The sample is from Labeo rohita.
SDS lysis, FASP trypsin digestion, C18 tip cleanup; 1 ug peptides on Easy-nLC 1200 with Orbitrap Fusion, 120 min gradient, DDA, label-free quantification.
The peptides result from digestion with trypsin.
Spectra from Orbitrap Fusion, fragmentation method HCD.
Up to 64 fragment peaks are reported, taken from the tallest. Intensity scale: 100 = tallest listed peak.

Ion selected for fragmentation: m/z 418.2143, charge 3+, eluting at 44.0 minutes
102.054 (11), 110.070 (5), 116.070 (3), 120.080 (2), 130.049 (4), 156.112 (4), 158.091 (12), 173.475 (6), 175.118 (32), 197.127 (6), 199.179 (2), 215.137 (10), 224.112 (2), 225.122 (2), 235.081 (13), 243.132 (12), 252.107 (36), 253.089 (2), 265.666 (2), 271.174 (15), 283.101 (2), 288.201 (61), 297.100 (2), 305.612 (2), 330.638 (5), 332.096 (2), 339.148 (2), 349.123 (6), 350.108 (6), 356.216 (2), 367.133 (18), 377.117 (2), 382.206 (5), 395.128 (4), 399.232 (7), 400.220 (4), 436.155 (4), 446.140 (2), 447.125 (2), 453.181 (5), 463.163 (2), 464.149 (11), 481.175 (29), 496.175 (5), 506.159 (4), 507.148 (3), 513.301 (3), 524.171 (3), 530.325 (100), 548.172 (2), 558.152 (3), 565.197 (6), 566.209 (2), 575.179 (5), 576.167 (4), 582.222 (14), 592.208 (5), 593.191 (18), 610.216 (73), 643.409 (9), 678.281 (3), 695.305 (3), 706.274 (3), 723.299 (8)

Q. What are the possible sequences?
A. NHDNEIIELR
Est. probability: 99%
Competing matches: none

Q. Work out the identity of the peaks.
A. 102.054: immonium E; 110.070: immonium H; 158.091: y1-NH3; 175.118: y1; 215.137: int(EI-CO); 224.112: a2; 225.122: int(EI-H2O); 235.081: b2-NH3; 243.132: int(EI); 252.107: b2; 253.089: int(HD); 265.666: y4(2+); 271.174: y2-NH3; 288.201: y2; 297.100: b5-NH3(2+); 305.612: b5(2+); 349.123: b3-H2O; 350.108: b3-NH3; 356.216: int(EII); 367.133: b3; 399.232: y3-H2O; 400.220: y3-NH3; 453.181: a4; 463.163: b4-H2O; 464.149: b4-NH3; 481.175: b4; 496.175: int(HDNE); 513.301: y4-NH3; 530.325: y4; 582.222: a5; 592.208: b5-H2O; 593.191: b5-NH3; 610.216: b5; 643.409: y5; 695.305: a6; 706.274: b6-NH3; 723.299: b6

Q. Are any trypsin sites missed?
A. No site was missed.

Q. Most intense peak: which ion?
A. m/z 530.325, ion y4, the last 4 residues (IELR), charge 1+.